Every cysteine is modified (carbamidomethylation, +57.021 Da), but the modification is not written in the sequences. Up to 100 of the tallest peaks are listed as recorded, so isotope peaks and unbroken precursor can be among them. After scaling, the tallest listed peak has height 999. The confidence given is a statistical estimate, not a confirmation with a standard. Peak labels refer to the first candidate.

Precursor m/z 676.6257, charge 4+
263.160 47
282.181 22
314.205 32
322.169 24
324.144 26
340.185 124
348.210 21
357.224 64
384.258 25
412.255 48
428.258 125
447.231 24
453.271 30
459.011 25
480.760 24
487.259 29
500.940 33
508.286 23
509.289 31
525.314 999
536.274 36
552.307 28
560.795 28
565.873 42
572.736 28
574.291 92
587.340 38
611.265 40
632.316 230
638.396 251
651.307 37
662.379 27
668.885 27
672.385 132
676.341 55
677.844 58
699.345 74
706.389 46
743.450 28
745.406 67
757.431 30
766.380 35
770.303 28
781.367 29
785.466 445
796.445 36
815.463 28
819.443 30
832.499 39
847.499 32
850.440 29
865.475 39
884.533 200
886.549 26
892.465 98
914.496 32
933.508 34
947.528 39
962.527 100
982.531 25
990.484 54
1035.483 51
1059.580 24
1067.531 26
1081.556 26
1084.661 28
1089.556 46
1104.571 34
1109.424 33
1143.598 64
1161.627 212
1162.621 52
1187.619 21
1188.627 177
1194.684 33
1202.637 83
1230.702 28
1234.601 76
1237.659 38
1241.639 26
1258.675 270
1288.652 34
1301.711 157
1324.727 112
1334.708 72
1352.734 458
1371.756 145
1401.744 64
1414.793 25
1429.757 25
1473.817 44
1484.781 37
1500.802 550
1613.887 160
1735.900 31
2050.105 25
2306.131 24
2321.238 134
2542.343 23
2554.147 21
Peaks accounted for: y5 at 632.316 | y6 at 745.406 | y7 at 892.465 | b4 at 412.255 | b8 at 832.499 | b9 at 947.528 | b11 at 1161.627 | b12 at 1258.675 | b13 at 1371.756 | b14 at 1500.802 | b15 at 1613.887 | b11-H2O at 1143.598 | b12-NH3 at 1241.639 | a4 at 384.258 | internal-PIE at 340.185 | internal-PIEL at 453.271 | b11 13C at 1162.621
Hits: {"AQLVVIAHDVDPIELVVFLP[Oxidation]ALCR": "less likely"}

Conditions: The sample was sourced from Mus musculus. Recorded for this sample: treatment: proximity-dependent biotinylation of Lima1 interactors; extract: anti-biotin antibody enrichment of biotinylated peptides. The digest was prepared with trypsin. Spectra from timsTOF Pro. Peaks come from MaxQuant's processed lists, in which most multiply charged fragments are given as 1+.